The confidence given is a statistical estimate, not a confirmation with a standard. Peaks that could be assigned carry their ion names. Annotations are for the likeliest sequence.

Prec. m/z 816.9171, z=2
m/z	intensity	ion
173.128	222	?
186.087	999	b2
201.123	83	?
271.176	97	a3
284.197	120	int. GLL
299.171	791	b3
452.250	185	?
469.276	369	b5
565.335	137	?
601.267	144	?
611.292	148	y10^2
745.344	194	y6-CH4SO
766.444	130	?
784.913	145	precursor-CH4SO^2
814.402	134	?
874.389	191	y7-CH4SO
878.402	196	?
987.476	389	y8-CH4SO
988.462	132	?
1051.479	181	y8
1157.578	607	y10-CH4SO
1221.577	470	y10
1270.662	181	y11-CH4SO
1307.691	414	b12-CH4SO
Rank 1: (+57.02)-AGLLGLLEEM(+15.99)RDDK, 30% or something unlisted, 70%

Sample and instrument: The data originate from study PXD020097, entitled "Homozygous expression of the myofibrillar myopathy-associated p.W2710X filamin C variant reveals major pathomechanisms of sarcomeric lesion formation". The biological material was derived from Mus musculus. Experimental condition: material: soleus muscle fiber sarcoplasm, laser-microdissected; extract: tryptic digest. Cleavage enzyme: trypsin. These spectra were measured on Q Exactive.